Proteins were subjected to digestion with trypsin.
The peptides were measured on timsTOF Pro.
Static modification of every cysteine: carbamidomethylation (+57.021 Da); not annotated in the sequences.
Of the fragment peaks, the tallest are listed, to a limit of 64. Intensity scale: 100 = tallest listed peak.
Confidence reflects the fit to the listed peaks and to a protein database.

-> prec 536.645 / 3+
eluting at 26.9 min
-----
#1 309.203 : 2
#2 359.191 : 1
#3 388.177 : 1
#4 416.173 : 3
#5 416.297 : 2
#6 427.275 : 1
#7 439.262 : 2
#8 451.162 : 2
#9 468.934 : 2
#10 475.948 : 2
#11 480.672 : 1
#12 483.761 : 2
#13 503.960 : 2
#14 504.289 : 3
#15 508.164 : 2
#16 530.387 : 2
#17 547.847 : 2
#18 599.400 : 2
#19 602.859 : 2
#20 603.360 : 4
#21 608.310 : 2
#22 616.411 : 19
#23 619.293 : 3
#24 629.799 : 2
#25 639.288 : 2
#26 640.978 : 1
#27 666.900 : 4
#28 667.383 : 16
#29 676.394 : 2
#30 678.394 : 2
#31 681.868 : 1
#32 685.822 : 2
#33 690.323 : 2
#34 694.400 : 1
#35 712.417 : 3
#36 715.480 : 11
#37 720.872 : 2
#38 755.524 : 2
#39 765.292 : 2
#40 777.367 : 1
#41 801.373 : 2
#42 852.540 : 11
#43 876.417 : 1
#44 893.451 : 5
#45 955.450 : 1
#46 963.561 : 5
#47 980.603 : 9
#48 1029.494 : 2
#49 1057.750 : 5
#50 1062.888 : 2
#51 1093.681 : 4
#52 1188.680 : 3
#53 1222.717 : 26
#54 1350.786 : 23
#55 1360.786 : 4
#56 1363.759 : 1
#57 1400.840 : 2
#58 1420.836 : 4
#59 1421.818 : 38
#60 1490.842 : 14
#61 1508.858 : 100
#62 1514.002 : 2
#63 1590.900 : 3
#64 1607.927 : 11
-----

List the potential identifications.
VSAQEIQHVSILKR (secure, 99%)

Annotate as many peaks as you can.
{"y3": 416.297, "y10-H2O++": 602.859, "y10-NH3++": 603.360, "y5": 616.411, "y11-H2O++": 666.900, "y11-NH3++": 667.383, "y6": 715.480, "y7": 852.540, "b8-NH3": 876.417, "b8": 893.451, "y8-NH3": 963.561, "y8": 980.603, "y9": 1093.681, "y10": 1222.717, "y11": 1350.786, "y12": 1421.818, "y13-H2O": 1490.842, "y13": 1508.858, "precursor": 1607.927}

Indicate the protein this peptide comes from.
Uncharacterized protein (SAMN05444388_103266, A0A1M5KYT1), residues 30 to 43.

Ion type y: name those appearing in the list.
y3, y5, y6, y7, y8, y9, y10, y11, y12 and y13.